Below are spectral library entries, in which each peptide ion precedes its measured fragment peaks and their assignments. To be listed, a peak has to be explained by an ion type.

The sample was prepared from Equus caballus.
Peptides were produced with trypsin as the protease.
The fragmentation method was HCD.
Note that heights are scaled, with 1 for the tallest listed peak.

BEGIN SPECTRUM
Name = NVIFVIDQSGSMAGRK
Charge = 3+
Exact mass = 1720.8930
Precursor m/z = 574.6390
- 147.113   0.105 = y1
- 186.124   1.000 = a2
- 214.083   0.198 = SGS-H2O internal
- 214.118   0.326 = b2
- 232.093   0.082 = SGS internal
- 327.203   0.075 = b3
- 360.228   0.114 = VIF internal
- 431.275   0.074 = y4
- 452.717   0.079 = y9-NH3^2
- 518.747   0.049 = y10^2
- 562.319   0.072 = y5
- 649.345   0.057 = y6
- 706.368   0.200 = y7
- 793.395   0.316 = y8
- 921.459   0.258 = y9
- 1036.485   0.348 = y10
- 1149.569   0.226 = y11
END SPECTRUM
Estimated confidence: secure, 99%

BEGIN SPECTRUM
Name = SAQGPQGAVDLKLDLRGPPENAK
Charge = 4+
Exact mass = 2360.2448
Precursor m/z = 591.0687
- 141.066   0.073 = b2-H2O
- 147.113   0.251 = y1
- 155.081   0.143 = GP internal
- 159.077   0.376 = b2
- 186.087   0.139 = QG internal
- 198.124   0.079 = PQ-CO internal
- 201.123   0.089 = y2-NH3
- 218.150   0.117 = y2
- 226.119   0.255 = PQ internal
- 227.102   0.064 = PE internal
- 242.187   0.070 = LK internal
- 283.140   0.294 = QGP internal
- 286.140   0.084 = AVD internal
- 287.135   0.076 = b3
- 332.193   0.123 = y3
- 343.161   0.099 = GAVD internal
- 344.158   0.092 = b4
- 354.177   0.073 = AQGP internal
- 357.213   0.079 = DLK internal
- 470.298   0.063 = DLKL internal
- 484.287   0.056 = y13^3
- 491.278   1.000 = y9^2
- 598.333   0.089 = y17^3
- 605.332   0.264 = y11^2
- 655.341   0.083 = y6
- 669.381   0.140 = y12^2
- 669.883   0.171 = y12^2 iso1
- 673.374   0.115 = y19^3
- 712.360   0.134 = y7
- 725.924   0.251 = y13^2
- 783.442   0.225 = y14^2
- 832.966   0.190 = y15^2
- 868.477   0.135 = y8
- 897.000   0.419 = y17^2
- 952.510   0.151 = y18-NH3^2
- 961.034   0.065 = y18^2
- 981.553   0.261 = y9
- 1096.572   0.149 = y10
- 1209.656   0.217 = y11
- 1337.752   0.082 = y12
END SPECTRUM
Estimated confidence: secure, 99%

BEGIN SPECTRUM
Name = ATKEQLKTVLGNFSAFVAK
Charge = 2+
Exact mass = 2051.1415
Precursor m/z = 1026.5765
- 147.113   0.537 = y1
- 200.139   0.186 = y2-H2O
- 201.123   0.181 = y2-NH3
- 218.150   1.000 = y2
- 219.150   0.207 = FV-CO internal
- 230.149   0.198 = TK internal
- 240.134   0.253 = KE-H2O internal
- 242.149   0.124 = QL internal
- 242.186   0.148 = LK internal
- 247.144   0.143 = FV internal
- 258.109   0.226 = EQ internal
- 258.144   0.125 = KE internal
- 285.156   0.132 = LGN internal
- 301.186   0.282 = b3
- 306.145   0.215 = FSA internal
- 317.217   0.552 = y3
- 318.181   0.138 = AFV internal
- 371.192   0.176 = EQL internal
- 412.219   0.471 = b4-H2O
- 430.230   0.651 = b4
- 447.259   0.193 = y4-NH3
- 464.289   0.504 = y4
- 499.286   0.219 = KEQL internal
- 535.326   0.236 = y5
- 540.278   0.232 = b5-H2O
- 541.266   0.170 = b5-NH3
- 558.287   0.516 = b5
- 622.357   0.320 = y6
- 643.378   0.255 = a6
- 653.359   0.240 = b6-H2O
- 671.371   0.761 = b6
- 759.419   0.157 = b14^2
- 769.422   0.162 = y7
- 785.932   0.183 = b15-H2O^2
- 794.940   0.138 = b15^2
- 795.442   0.182 = b15^2 iso1
- 799.466   0.342 = b7
- 868.473   0.124 = b16^2
- 883.466   0.208 = y8
- 900.509   0.273 = b8
- 940.487   0.662 = y9
- 981.571   0.143 = b9-H2O
- 999.587   0.328 = b9
- 1053.570   0.526 = y10
- 1112.671   0.315 = b10
- 1152.637   0.318 = y11
- 1235.678   0.131 = y12-H2O
- 1253.689   0.763 = y12
- 1381.777   0.483 = y13
- 1494.853   0.195 = y14
- 1735.953   0.125 = b16
END SPECTRUM
Estimated confidence: secure, 99%

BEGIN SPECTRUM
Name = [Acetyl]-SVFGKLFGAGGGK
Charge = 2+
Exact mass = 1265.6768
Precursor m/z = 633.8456
- 147.113   0.376 = y1
- 186.124   0.712 = y2-H2O
- 187.108   0.128 = y2-NH3
- 201.124   0.226 = a2
- 204.135   0.125 = y2
- 211.107   0.944 = b2-H2O
- 229.119   0.324 = b2
- 261.157   0.404 = y3
- 318.178   0.622 = y4
- 376.189   0.170 = b3
- 389.216   0.126 = y5
- 446.232   0.820 = y6
- 519.787   0.183 = y11^2
- 593.304   1.000 = y7
- 656.364   0.122 = b6-H2O
- 706.387   0.973 = y8
- 834.481   0.157 = y9
- 891.510   0.971 = y10
- 1038.567   0.528 = y11
END SPECTRUM
Estimated confidence: secure, 99%